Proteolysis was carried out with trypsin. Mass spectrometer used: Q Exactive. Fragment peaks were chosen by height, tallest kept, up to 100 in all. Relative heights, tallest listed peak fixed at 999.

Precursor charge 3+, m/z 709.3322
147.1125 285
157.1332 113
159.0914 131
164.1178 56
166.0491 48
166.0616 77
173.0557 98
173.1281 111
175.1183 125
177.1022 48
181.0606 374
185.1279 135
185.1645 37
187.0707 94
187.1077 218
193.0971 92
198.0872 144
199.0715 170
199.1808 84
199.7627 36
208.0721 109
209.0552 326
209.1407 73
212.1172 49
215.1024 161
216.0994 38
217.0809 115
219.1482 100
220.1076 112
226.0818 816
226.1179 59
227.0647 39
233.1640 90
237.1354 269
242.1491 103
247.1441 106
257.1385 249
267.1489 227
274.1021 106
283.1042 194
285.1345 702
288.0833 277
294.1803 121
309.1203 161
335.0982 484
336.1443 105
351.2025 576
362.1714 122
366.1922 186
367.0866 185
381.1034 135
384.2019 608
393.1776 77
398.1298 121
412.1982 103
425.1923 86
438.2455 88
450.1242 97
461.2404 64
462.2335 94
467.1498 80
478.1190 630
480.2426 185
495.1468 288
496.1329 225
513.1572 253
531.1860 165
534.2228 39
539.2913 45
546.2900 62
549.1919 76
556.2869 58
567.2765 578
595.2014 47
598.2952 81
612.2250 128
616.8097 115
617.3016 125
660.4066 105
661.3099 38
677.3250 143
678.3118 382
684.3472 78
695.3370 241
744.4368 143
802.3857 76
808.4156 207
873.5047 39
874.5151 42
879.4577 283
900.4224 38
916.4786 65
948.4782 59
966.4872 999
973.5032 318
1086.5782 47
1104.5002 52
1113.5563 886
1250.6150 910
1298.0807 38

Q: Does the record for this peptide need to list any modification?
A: None to report.

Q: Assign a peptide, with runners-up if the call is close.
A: ENGDDVFVHFSAIQSEGFK (secure)

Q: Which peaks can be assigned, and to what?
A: 966.4872 y9, 1250.6150 y11, 1113.5563 y10, 226.0818 b2-H2O, 285.1345 internal HF, 384.2019 internal FVH, 567.2765 y5, 351.2025 y3, 678.3118 y6-NH3, 147.1125 y1, 879.4577 y8, 288.0833 internal GDD, 237.1354 internal VH, 513.1572 b5-H2O, 257.1385 internal HF-CO, 695.3370 y6, 187.1077 internal DV-CO, 808.4156 y7, 283.1042 b3-H2O, 480.2426 y4, 199.0715 internal SE-H2O, 215.1024 internal DV, 677.3250 y6-H2O, 185.1279 internal AI, 612.2250 b6-H2O, 617.3016 y11-NH3++, 362.1714 internal DVF, 294.1803 y2, 398.1298 b4-H2O, 616.8097 y11-H2O++, 217.0809 internal SE, 157.1332 internal AI-CO, 274.1021 internal SEG, 247.1441 internal VF, 242.1491 internal IQ, 219.1482 internal VF-CO, 173.0557 internal GD, 187.0707 internal EG, 462.2335 y4-H2O, 209.1407 internal VH-CO, 461.2404 internal DVFV, 948.4782 y9-H2O, 227.0647 b2-NH3, 216.0994 a2